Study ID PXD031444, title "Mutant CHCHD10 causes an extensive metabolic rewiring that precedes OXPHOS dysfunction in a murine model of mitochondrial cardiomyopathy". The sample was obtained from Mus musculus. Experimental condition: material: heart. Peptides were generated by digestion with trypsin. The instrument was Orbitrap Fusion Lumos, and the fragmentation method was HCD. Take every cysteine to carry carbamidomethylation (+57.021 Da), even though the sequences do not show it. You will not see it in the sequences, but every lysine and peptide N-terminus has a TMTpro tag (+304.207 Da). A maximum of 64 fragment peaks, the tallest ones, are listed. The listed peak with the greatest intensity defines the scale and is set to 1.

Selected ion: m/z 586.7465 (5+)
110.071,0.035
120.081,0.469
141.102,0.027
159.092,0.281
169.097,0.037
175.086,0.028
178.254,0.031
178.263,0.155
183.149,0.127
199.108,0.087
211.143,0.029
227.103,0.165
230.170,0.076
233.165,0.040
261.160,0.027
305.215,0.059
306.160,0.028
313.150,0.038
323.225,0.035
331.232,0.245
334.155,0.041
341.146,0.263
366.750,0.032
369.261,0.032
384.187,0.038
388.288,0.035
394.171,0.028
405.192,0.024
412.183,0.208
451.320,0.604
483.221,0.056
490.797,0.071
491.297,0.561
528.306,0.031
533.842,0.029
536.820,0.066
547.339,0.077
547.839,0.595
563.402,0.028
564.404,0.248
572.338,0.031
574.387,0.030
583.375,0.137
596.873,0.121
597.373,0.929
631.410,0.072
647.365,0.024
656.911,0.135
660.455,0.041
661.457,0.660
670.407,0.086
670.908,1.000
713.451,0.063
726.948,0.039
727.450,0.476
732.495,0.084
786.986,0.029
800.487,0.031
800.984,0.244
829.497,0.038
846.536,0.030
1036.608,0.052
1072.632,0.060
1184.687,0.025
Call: KEDLVFIFWAPENAPLK
Match confidence: high
Mods: only the fixed ones
Bonds covered: 14 of 16
Residues the ladder does not order: E2-D3, P11-E12
Fragment assignments:
F immonium: 120.081
int. AP-CO: 141.102
W immonium: 159.092
int. AP: 169.097
int. PL-CO: 183.149
int. PE-CO: 199.108
int. PL: 211.143
int. PE: 227.103
int. FI-CO: 233.165
int. FI: 261.160
intact tag: 305.215
int. FW-CO: 306.160
y3^2+: 331.232
int. FW: 334.155
int. PEN: 341.146
y4^2+: 366.750
b1^2+: 369.261
int. FWA: 405.192
int. APEN: 412.183
y1: 451.320
b3^2+: 491.297
y7-NH3^2+: 528.306
y7^2+: 536.820
b4^2+: 547.839
y2: 564.404
y8^2+: 572.338
b5^2+: 597.373
y3: 661.457
b6^2+: 670.908
b7^2+: 727.450
y4: 732.495
b8^2+: 800.984
y5: 846.536
y7: 1072.632